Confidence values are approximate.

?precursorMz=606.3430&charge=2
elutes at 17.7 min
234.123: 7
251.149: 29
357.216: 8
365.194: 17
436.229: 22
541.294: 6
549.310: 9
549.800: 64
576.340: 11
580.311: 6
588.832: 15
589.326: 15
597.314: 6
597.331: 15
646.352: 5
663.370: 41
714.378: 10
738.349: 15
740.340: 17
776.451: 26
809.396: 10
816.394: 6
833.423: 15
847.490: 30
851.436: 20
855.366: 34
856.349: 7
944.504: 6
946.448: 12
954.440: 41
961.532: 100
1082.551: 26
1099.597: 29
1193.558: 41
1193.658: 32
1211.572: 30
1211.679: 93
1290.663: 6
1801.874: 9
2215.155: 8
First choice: LHNAISTNLTK, 99%
Elemental formula: C52H90N16O17 | Precursor error: +3.7 ppm | Measured neutral mass: 1210.671 Da | Residues whose order the peaks leave open: T7-N8, L9-K11
What each peak is: y5+ = 576.340 | y6+ = 663.370 | y7+ = 776.451 | y8+ = 847.490 | y9+ = 961.532 | y10++ = 549.800 | b2+ = 251.149 | b3+ = 365.194 | b4+ = 436.229 | b5+ = 549.310 | b8+ = 851.436 | y9-NH3+ = 944.504 | b8-H2O+ = 833.423 | p-H2O++ = 597.331 | p+ = 1211.679

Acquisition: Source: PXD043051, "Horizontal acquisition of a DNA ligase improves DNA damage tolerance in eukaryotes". Origin (species): Adineta vaga. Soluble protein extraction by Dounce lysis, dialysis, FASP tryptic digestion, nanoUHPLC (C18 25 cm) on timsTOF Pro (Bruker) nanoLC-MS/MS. Experimental condition: material: whole animal soluble protein extract. Digestion enzyme: trypsin. The spectra were recorded on timsTOF Pro.